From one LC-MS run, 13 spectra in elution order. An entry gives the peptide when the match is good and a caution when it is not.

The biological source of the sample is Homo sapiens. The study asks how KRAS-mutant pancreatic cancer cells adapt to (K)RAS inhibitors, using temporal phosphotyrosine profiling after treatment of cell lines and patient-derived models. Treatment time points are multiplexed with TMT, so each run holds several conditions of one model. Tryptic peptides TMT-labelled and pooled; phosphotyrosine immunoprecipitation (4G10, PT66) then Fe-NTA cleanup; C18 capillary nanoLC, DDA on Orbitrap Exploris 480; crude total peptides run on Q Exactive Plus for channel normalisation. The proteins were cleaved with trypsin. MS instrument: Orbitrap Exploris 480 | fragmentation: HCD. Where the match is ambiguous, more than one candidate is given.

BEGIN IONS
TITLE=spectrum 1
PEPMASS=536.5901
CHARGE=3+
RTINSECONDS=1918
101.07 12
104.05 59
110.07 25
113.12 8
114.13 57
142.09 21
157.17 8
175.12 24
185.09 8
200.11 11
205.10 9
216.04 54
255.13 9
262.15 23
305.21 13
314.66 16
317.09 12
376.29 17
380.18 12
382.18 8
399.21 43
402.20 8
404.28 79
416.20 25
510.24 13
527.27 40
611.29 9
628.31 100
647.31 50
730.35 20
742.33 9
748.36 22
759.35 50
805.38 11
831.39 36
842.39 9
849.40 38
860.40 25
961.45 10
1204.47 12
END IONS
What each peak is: 101.07 = immonium Q, 104.05 = immonium M, 110.07 = immonium H, 175.12 = y(1), 200.11 = y(3) 2+, 216.04 = immonium Y(ph), 255.13 = y(4)-H2O 2+, 262.15 = y(2), 305.21 = whole tag, 314.66 = y(5) 2+, 376.29 = a(1), 380.18 = y(6) 2+, 382.18 = y(3)-NH3, 399.21 = y(3), 404.28 = b(1), 510.24 = y(4)-NH3, 527.27 = y(4), 611.29 = y(5)-NH3, 628.31 = y(5), 647.31 = b(2), 730.35 = b(3)-H2O, 742.33 = y(6)-NH3, 748.36 = b(3), 759.35 = y(6), 831.39 = b(4)-H2O, 842.39 = y(7)-H2O, 849.40 = b(4), 860.40 = y(7), 961.45 = y(8), 1204.47 = y(9)
ID: (tmtpro)-VY(ph)TTMTQHSR
Match confidence: secure, 99%
Chemical formula: C59[13C]7H108N17[15N]2O23PS
Cleavages seen: 9 of 9
Organism: Homo sapiens
Order taken from the database: none

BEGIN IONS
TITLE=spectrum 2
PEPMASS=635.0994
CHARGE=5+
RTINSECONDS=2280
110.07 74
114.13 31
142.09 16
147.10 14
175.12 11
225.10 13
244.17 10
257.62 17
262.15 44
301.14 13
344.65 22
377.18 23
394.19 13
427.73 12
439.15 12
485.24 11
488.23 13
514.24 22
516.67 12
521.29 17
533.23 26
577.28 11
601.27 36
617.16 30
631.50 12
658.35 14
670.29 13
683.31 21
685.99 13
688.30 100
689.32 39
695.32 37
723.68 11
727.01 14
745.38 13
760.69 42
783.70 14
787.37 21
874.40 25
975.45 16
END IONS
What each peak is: 110.07 = immonium H, 175.12 = y(1), 225.10 = internal HS, 257.62 = y(4) 2+, 262.15 = y(2), 301.14 = y(5) 2+, 344.65 = y(6) 2+, 377.18 = y(3), 394.19 = y(7) 2+, 485.24 = b(6) 2+, 488.23 = y(9) 2+, 514.24 = y(4), 521.29 = b(2), 577.28 = b(8)-H3PO4 2+, 601.27 = y(5), 631.50 = precursor-H2O 5+, 658.35 = b(3), 670.29 = y(6)-H2O, 688.30 = y(6), 695.32 = b(15) 3+, 745.38 = b(4), 787.37 = y(7), 874.40 = y(8), 975.45 = y(9)
ID: (tmtpro)-SEHSHSTT(ph)LPRDYSTLTSVSSHDSR
Match confidence: outside chance, 35%
Could also be: (tmtpro)-SEHSHST(ph)TLPRDYSTLTSVSSHDSR, outside chance, 30%; (tmtpro)-SEHSHSTTLPRDY(ph)STLTSVSSHDSR, outside chance, 10%; (tmtpro)-SEHSHS(ph)TTLPRDYSTLTSVSSHDSR, outside chance, 5%
Organism: Homo sapiens

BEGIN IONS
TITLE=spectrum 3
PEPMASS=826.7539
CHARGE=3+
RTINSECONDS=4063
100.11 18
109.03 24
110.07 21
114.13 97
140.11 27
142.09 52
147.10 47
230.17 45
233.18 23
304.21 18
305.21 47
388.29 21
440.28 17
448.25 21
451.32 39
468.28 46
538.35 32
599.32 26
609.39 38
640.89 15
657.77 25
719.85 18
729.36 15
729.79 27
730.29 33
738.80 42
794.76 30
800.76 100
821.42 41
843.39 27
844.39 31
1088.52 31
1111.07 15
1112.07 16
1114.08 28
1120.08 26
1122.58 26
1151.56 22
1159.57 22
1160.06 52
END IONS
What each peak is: 305.21 = whole tag, 440.28 = a(1), 451.32 = y(1), 468.28 = b(1), 538.35 = y(2), 599.32 = b(2), 609.39 = y(3), 843.39 = b(4)
ID: (tmtpro)-YMEDSTY(ph)YK(tmtpro)ASK(tmtpro)
Match confidence: uncertain, 50%
Could also be: (tmtpro)-YMEDSTYY(ph)K(tmtpro)ASK(tmtpro), outside chance, 35%; (tmtpro)-YMEDS(ph)TYYK(tmtpro)ASK(tmtpro), outside chance, 5%; (tmtpro)-YMEDST(ph)YYK(tmtpro)ASK(tmtpro), outside chance, 5%
Organism: Homo sapiens

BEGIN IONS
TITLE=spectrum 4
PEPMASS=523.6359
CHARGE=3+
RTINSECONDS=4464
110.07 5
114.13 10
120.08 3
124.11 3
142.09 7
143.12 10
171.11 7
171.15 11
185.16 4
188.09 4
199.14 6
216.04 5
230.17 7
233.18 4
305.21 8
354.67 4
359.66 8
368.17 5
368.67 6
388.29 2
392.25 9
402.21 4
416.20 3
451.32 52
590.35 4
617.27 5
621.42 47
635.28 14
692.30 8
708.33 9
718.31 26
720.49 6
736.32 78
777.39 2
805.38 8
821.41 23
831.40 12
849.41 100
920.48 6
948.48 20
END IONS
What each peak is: 143.12 = internal VA-CO, 171.11 = internal VA, 171.15 = internal VV-CO, 199.14 = internal VV, 216.04 = immonium Y(ph), 305.21 = whole tag, 392.25 = b(1), 451.32 = y(1), 617.27 = b(2)-H2O, 621.42 = y(3), 635.28 = b(2), 708.33 = a(3), 718.31 = b(3)-H2O, 720.49 = y(4), 736.32 = b(3), 821.41 = a(4), 831.40 = b(4)-H2O, 849.41 = b(4), 920.48 = a(5), 948.48 = b(5)
ID: (tmtpro)-SY(ph)TLVVAK(tmtpro)
Match confidence: secure, 99%
Chemical formula: C57[13C]14H120N11[15N]4O21P
Cleavages seen: 6 of 7
Organism: Homo sapiens
Order taken from the database: V6-A7

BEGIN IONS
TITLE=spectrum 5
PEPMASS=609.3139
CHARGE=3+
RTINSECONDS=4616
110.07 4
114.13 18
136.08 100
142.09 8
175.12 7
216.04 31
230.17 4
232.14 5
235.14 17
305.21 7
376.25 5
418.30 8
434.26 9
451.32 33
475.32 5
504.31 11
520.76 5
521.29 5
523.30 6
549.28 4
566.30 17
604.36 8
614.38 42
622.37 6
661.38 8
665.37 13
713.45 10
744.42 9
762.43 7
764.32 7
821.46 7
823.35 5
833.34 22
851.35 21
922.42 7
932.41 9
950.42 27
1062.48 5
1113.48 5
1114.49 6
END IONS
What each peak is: 136.08 = immonium Y, 216.04 = immonium Y(ph), 305.21 = whole tag, 434.26 = b(1), 451.32 = y(1), 521.29 = b(2), 523.30 = y(6)-NH3 2+, 614.38 = y(2), 713.45 = y(3), 764.32 = b(3), 823.35 = a(4), 833.34 = b(4)-H2O, 851.35 = b(4), 922.42 = a(5), 932.41 = b(5)-H2O, 950.42 = b(5), 1113.48 = b(6), 1114.49 = b(6) isotope
ID: (tmtpro)-ESY(ph)SVYVYK(tmtpro)
Match confidence: secure, 99%
Chemical formula: C70[13C]14H127N12[15N]4O26P
Cleavages seen: 8 of 8
Order taken from the database: none

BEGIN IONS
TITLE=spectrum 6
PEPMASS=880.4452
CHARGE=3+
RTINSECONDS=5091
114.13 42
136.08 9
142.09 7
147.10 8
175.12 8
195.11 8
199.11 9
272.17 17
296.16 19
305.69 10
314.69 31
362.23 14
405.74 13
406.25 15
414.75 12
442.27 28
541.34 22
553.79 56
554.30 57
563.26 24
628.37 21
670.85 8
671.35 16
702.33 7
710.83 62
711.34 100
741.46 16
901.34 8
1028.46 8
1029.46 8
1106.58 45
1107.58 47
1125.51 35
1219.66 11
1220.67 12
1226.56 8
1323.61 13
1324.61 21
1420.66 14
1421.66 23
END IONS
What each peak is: 136.08 = immonium Y, 175.12 = y(1), 195.11 = internal PP, 199.11 = internal PT, 272.17 = y(2), 296.16 = internal PPT, 305.69 = b(3)-H2O 2+, 314.69 = b(3) 2+, 362.23 = b(4)-H2O 2+, 405.74 = b(5)-H2O 2+, 414.75 = b(5) 2+, 442.27 = b(1), 541.34 = b(2), 553.79 = b(7) 2+, 554.30 = b(7) 2+ isotope, 563.26 = y(9) 2+, 628.37 = b(3), 710.83 = y(12) 2+, 711.34 = y(12) 2+ isotope, 741.46 = b(4), 1028.46 = y(8), 1029.46 = y(8) isotope, 1106.58 = b(7), 1107.58 = b(7) isotope, 1125.51 = y(9), 1219.66 = b(8), 1220.67 = b(8) isotope, 1226.56 = y(10), 1323.61 = y(11), 1324.61 = y(11) isotope, 1420.66 = y(12), 1421.66 = y(12) isotope
ID: (tmtpro)-HVSISYDIPPTPGNTY(ph)QIPR
Match confidence: secure, 99%
Chemical formula: C110[13C]7H181N28[15N]2O37P
Cleavages seen: 13 of 19
Organism: Homo sapiens
Order taken from the database: Y6-D7, G13-I18

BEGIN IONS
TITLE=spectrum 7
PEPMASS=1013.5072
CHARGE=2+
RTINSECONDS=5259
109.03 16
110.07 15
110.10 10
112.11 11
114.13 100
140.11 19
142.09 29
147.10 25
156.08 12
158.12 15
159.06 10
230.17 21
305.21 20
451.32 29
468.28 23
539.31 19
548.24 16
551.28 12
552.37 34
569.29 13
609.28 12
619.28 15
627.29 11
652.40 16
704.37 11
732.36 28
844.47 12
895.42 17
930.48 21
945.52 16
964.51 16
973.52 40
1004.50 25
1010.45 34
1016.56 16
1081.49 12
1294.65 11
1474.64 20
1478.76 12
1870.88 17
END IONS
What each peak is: 305.21 = whole tag, 451.32 = y(1), 548.24 = b(1), 552.37 = y(2), 619.28 = b(2), 704.37 = y(9) 2+, 732.36 = b(3), 844.47 = y(4), 895.42 = b(4), 945.52 = y(5), 964.51 = precursor-H3PO4 2+, 1004.50 = precursor-H2O 2+, 1010.45 = b(5), 1016.56 = y(6), 1081.49 = b(6), 1294.65 = y(8), 1474.64 = b(9), 1478.76 = y(10)
ID: (tmtpro)-Y(ph)ALYDATYETK(tmtpro)
Match confidence: secure, 99%
Chemical formula: C78[13C]14H139N14[15N]4O30P
Cleavages seen: 9 of 10
Order taken from the database: Y8-E9

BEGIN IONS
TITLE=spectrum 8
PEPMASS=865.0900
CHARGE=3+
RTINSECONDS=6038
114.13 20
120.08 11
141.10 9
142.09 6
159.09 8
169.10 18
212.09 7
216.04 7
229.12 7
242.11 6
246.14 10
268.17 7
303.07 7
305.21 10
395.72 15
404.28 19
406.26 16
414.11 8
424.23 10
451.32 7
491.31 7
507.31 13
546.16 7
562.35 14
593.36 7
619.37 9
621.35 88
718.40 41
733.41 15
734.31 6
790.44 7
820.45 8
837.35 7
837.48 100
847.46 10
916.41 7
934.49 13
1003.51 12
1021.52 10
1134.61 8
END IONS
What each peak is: 216.04 = immonium Y(ph), 229.12 = y(2)-NH3, 246.14 = y(2), 268.17 = internal PAV, 305.21 = whole tag, 404.28 = b(1), 491.31 = b(2), 546.16 = internal SY(ph)TN, 562.35 = b(3), 619.37 = b(4), 733.41 = b(5), 790.44 = b(6), 847.46 = b(7), 934.49 = b(8), 1003.51 = b(9)-H2O, 1021.52 = b(9), 1134.61 = b(10)
ID: (tmtpro)-VSAGNGGSSLSY(ph)TNPAVAATSANL
Match confidence: uncertain, 60%
Could also be: (tmtpro)-VSAGNGGSSLSYTNPAVAAT(ph)SANL, outside chance, 10%; (tmtpro)-VSAGNGGSSLSYTNPAVAATS(ph)ANL, outside chance, 5%; (tmtpro)-VSAGNGGSSLSYT(ph)NPAVAATSANL, outside chance, 5%
Organism: Homo sapiens

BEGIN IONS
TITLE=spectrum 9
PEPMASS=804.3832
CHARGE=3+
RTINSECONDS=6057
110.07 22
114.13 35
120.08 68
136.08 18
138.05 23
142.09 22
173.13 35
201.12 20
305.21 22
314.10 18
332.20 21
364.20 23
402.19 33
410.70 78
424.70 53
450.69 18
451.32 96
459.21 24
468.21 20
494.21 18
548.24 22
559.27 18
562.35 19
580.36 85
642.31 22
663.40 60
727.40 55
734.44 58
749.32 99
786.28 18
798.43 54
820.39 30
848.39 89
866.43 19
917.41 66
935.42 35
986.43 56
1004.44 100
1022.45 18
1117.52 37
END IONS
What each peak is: 120.08 = immonium F, 136.08 = immonium Y, 173.13 = internal SI-CO, 201.12 = internal SI, 305.21 = whole tag, 332.20 = y(3)-CH4SO 2+, 364.20 = y(3) 2+, 451.32 = y(1), 548.24 = b(1), 562.35 = y(2)-H2O, 580.36 = y(2), 663.40 = y(3)-CH4SO, 727.40 = y(3), 734.44 = y(4)-CH4SO, 749.32 = b(3), 798.43 = y(4), 820.39 = a(4), 848.39 = b(4), 917.41 = b(5)-H2O, 935.42 = b(5), 1004.44 = b(6)-H2O, 1022.45 = b(6), 1117.52 = b(7)-H2O
ID: (tmtpro)-Y(ph)SNVSSIEDSFAM(ox)EK(tmtpro)
Match confidence: secure, 99%
Chemical formula: C89[13C]14H162N19[15N]4O38PS
Cleavages seen: 9 of 14
Organism: Homo sapiens
Order taken from the database: S2-N3, I7-F11

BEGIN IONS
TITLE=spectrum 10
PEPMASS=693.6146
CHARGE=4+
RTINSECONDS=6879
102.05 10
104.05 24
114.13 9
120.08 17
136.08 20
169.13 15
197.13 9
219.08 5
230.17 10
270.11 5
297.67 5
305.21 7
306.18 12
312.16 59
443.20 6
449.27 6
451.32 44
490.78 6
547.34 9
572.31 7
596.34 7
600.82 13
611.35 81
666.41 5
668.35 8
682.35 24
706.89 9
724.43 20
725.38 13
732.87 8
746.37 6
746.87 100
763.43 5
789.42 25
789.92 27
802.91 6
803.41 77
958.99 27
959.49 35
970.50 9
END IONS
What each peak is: 102.05 = immonium E, 104.05 = immonium M, 136.08 = immonium Y, 169.13 = internal PV-CO, 197.13 = internal PV, 297.67 = y(2)-NH3 2+, 305.21 = whole tag, 306.18 = y(2) 2+, 312.16 = internal PVD, 443.20 = internal PVDM, 451.32 = y(1), 490.78 = b(2) 2+, 572.31 = b(3) 2+, 600.82 = b(4) 2+, 611.35 = y(2), 682.35 = b(5) 2+, 724.43 = y(3), 746.87 = b(6) 2+, 803.41 = b(7) 2+, 958.99 = b(10) 2+, 959.49 = b(10) 2+ isotope, 970.50 = y(5)
ID: (tmtpro)-Y(ph)K(tmtpro)YGYEIPVDMLC(cam)K(tmtpro)
Match confidence: favoured, 75%
Could also be: (tmtpro)-YK(tmtpro)Y(ph)GYEIPVDMLC(cam)K(tmtpro), outside chance, 25%
Organism: Homo sapiens

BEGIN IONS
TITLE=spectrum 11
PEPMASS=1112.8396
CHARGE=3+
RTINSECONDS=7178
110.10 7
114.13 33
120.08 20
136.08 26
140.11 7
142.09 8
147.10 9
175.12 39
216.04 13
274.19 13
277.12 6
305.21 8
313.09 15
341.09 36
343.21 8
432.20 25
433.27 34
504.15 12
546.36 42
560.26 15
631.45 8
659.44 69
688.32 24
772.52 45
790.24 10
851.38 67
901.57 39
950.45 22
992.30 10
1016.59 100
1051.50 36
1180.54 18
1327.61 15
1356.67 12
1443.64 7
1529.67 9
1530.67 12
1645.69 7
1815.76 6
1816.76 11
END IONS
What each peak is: 120.08 = immonium F, 136.08 = immonium Y, 175.12 = y(1), 216.04 = immonium Y(ph), 274.19 = y(2), 277.12 = internal FE, 305.21 = whole tag, 433.27 = b(1), 546.36 = b(2), 631.45 = a(3), 659.44 = b(3), 772.52 = b(4), 901.57 = b(5), 1016.59 = b(6)
ID: (tmtpro)-QLIIEDPYYGNDSDFETVY(ph)QQC(cam)VR
Match confidence: uncertain, 45%
Could also be: (tmtpro)-QLIIEDPY(ph)YGNDSDFETVYQQC(cam)VR, outside chance, 35%; (tmtpro)-QLIIEDPYY(ph)GNDSDFETVYQQC(cam)VR, outside chance, 5%
Organism: Homo sapiens

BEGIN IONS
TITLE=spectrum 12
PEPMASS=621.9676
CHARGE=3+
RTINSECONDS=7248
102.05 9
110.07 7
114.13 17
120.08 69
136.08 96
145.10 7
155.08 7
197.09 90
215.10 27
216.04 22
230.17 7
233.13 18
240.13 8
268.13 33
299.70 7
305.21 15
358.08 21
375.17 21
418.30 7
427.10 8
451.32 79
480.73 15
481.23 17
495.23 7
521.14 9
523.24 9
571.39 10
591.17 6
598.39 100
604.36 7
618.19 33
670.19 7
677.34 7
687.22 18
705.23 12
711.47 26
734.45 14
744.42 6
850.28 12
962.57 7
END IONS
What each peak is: 120.08 = immonium F, 136.08 = immonium Y, 197.09 = b(2)-H2O, 215.10 = b(2), 216.04 = immonium Y(ph), 268.13 = b(3)-H2O, 299.70 = y(2) 2+, 305.21 = whole tag, 358.08 = internal NY(ph), 375.17 = internal PYN, 451.32 = y(1), 521.14 = internal YNY(ph), 598.39 = y(2), 618.19 = internal PYNY(ph), 705.23 = internal PYNY(ph)S, 711.47 = y(3)
ID: (ac)-ATAPYNY(ph)SYIFK(tmtpro)
Match confidence: outside chance, 30%
Could also be: (ac)-ATAPYNYSY(ph)IFK(tmtpro), outside chance, 30%; (ac)-ATAPY(ph)NYSYIFK(tmtpro), outside chance, 20%; (ac)-ATAPYNYS(ph)YIFK(tmtpro), outside chance, 10%
Organism: Homo sapiens

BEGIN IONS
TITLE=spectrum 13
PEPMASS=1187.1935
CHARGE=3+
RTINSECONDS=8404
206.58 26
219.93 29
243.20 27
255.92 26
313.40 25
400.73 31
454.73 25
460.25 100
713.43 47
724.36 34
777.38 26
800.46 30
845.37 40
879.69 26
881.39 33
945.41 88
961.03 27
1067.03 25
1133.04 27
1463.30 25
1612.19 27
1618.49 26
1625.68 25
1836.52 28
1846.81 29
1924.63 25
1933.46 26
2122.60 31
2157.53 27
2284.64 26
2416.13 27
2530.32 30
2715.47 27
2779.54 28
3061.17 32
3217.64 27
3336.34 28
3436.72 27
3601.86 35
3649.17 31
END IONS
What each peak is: 400.73 = b(5) 2+, 460.25 = y(4), 713.43 = b(4), 800.46 = b(5), 845.37 = b(12) 2+, 945.41 = b(14) 2+
ID: (tmtpro)-THAVSVSETDDY(ph)AEIIDEEDTYTMPSTR
Match confidence: uncertain, 55%